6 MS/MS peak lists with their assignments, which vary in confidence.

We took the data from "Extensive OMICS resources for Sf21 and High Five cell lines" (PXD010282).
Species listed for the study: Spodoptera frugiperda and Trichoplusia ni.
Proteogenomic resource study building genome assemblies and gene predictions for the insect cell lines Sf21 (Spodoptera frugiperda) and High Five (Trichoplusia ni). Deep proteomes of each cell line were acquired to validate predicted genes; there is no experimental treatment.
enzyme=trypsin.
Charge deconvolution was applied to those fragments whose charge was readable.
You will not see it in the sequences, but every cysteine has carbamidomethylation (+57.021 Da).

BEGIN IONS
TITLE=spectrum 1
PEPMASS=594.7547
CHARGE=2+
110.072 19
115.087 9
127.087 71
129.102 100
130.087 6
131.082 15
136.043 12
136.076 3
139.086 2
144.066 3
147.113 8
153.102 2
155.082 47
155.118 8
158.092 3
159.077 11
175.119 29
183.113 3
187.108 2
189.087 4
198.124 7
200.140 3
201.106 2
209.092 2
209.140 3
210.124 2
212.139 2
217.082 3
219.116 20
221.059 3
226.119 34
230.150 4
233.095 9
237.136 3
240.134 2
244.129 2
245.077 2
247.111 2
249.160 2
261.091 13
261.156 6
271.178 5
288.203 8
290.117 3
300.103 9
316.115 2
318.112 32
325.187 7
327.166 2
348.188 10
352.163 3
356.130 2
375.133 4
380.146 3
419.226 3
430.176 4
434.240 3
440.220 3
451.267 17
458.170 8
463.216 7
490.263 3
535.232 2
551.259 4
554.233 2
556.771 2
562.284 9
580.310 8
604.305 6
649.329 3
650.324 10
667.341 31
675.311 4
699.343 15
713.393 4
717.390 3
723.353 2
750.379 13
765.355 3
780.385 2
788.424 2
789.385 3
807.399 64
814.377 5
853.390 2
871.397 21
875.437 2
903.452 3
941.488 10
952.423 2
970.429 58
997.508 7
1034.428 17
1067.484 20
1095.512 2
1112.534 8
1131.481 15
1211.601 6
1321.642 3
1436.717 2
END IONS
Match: unknown

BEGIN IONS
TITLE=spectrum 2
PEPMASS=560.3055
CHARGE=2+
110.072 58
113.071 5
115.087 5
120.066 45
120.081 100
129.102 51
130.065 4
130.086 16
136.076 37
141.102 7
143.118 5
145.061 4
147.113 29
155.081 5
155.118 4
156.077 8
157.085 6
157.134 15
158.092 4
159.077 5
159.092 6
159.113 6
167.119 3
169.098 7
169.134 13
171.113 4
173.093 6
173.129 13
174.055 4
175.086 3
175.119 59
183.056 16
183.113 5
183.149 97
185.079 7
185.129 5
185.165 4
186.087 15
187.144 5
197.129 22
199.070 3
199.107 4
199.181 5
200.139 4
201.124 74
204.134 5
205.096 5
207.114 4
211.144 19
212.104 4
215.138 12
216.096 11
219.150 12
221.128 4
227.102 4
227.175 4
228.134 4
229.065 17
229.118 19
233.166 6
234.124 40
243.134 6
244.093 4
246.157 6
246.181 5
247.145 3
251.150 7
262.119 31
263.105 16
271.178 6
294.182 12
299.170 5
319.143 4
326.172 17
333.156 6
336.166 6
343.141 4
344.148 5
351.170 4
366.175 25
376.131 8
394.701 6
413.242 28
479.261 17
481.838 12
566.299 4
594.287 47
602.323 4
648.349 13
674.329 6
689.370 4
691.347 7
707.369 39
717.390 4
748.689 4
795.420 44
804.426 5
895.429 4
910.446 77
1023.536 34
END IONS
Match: no confident match

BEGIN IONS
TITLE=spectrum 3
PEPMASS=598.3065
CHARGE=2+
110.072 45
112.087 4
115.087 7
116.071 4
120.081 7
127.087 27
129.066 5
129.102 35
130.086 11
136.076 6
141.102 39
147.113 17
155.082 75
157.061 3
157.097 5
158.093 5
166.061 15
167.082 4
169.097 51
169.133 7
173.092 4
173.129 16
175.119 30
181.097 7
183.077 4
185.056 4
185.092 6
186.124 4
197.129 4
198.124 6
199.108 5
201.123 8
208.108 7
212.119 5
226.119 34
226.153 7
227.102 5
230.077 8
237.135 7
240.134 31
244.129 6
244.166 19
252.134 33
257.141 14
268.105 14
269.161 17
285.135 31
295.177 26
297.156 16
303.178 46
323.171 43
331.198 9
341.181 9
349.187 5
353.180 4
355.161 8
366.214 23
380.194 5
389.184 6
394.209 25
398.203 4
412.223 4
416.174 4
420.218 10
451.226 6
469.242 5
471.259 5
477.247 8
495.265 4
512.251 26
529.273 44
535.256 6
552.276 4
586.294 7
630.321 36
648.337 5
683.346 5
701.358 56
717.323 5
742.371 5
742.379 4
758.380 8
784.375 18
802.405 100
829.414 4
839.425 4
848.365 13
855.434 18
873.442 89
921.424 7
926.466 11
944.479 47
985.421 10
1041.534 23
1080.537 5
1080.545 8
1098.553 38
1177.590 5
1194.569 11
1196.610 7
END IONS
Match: PGPAATATPEQR
P(correct): 0.90
Modified residues: none
Precursor error: -0.7 ppm
Assigned peaks: y7 at 802.405 | y8 at 873.442 | b2 at 155.082 | y6 at 701.358 | int(PA) at 169.097 | y9 at 944.479 | y2 at 303.178 | y4 at 529.273 | b4 at 323.171 | int(PA-CO) at 141.102 | y11 at 1098.553 | y5 at 630.321 | int(GPA) at 226.119 | b3 at 252.134 | int(PAA) at 240.134 | y1 at 175.119 | a2 at 127.087 | y4-NH3 at 512.251 | a4 at 295.177 | b5 at 394.209 | a5 at 366.214 | y10 at 1041.534 | y8-H2O at 855.434 | int(GPAA) at 297.156 | y9-H2O at 926.466 | int(PAAT) at 341.181 | int(PEQ) at 355.161 | y11-H2O at 1080.545 | b6-H2O at 477.247 | int(TP-H2O) at 181.097 | int(AAT) at 244.129 | int(PE) at 227.102 | int(TP) at 199.108 | y6-H2O at 683.346 | y1-NH3 at 158.093 | int(AT) at 173.092 | imm R-NH3 at 112.087

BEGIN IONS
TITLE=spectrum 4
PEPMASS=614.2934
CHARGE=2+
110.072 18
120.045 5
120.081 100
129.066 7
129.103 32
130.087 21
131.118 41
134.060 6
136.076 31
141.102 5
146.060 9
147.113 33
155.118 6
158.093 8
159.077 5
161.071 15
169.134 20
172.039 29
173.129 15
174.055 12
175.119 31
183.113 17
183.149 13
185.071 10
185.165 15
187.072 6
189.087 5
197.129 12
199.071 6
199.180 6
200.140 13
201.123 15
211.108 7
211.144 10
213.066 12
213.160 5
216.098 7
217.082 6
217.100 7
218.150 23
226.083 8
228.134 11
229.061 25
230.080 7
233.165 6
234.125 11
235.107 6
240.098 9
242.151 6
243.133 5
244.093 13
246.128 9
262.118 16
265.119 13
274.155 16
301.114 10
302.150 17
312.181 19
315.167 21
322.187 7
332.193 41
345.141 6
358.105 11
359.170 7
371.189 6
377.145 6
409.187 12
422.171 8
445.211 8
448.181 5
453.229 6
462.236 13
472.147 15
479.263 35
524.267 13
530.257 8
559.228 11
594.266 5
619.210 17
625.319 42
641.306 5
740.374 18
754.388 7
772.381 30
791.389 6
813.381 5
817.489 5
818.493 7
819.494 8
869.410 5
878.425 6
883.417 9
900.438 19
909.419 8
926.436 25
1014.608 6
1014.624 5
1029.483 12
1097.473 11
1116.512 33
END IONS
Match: unknown

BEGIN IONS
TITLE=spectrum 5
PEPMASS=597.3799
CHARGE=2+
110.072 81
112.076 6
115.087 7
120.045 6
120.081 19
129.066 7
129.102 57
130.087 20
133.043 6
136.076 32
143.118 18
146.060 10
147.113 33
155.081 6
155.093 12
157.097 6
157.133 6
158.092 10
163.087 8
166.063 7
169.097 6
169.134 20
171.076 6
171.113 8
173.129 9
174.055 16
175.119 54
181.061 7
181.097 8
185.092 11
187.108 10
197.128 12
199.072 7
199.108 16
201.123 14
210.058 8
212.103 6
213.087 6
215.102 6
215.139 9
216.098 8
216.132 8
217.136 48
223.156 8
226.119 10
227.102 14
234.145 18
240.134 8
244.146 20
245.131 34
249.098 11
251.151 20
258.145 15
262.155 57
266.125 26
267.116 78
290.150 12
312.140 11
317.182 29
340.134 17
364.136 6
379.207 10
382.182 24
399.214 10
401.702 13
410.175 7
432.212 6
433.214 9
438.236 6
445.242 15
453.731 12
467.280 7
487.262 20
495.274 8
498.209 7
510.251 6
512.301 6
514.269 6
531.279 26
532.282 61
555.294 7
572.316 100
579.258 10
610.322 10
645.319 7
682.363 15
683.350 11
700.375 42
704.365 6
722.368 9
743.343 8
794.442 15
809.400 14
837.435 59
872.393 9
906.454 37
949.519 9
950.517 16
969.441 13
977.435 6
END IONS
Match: no peptide assigned

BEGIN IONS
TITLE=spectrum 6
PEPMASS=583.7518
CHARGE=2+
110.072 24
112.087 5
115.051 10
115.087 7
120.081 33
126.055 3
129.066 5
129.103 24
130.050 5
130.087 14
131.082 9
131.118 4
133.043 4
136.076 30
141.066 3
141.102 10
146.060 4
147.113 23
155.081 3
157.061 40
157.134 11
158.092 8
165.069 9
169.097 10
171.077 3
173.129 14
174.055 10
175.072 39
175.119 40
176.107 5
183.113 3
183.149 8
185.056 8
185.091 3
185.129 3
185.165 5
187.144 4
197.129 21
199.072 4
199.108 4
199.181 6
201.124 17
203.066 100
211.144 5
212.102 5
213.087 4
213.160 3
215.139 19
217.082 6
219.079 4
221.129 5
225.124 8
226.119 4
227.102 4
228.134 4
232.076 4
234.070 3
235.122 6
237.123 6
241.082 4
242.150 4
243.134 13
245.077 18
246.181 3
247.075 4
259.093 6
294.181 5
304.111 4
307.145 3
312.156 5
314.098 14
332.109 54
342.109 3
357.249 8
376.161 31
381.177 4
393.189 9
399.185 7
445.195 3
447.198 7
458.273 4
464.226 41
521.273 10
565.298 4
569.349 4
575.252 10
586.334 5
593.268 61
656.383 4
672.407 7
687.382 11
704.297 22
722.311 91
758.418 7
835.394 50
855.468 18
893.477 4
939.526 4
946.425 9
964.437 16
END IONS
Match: unidentified